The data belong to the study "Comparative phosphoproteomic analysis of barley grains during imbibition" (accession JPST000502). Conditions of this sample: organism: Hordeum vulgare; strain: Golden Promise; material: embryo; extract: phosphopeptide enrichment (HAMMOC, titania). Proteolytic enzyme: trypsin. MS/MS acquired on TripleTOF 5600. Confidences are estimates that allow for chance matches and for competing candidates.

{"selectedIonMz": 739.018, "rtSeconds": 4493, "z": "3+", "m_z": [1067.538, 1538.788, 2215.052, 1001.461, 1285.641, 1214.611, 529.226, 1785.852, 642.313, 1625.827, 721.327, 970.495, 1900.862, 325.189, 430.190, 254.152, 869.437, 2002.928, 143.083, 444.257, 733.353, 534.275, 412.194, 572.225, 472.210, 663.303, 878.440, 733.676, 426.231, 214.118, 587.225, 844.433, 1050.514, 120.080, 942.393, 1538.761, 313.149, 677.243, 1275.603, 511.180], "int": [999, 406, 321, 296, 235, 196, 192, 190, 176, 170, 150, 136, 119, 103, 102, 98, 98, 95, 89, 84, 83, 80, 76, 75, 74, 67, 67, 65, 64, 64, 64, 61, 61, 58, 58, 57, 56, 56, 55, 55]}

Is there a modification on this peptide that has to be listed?
Yes. Mods: carbamidomethylation on C6 and carbamidomethylation on C20.

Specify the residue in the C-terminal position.
R (arginine).

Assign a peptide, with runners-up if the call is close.
* AAATDC(cam)SPGVAFPTNLLGHC(cam)R (confidence 0.99)

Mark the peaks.
y3 at 472.210; y4 at 529.226; y5 at 642.313; y7 at 869.437; y8 at 970.495; y9 at 1067.538; y9^2 at 534.275; y10 at 1214.611; y11 at 1285.641; y14 at 1538.788; y15 at 1625.827; y16 at 1785.852; y17 at 1900.862; y18^2 at 1001.461; b2 at 143.083; b3 at 214.118; b5 at 430.190; b7 at 677.243; y5-17^2 at 313.149; y9-17 at 1050.514; parent-17^3 at 733.353; internal PGV at 254.152; internal PGVA at 325.189; internal PTNL at 426.231; F immonium at 120.080

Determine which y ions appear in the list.
y3, y4, y5, y7, y8, y9, y10, y11, y14, y15, y16, y17 and y18.

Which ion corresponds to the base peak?
That peak, m/z 1067.538, is y9: the last 9 residues (PTNLLGHCR), charge 1+.

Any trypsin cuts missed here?
Missed sites: 0.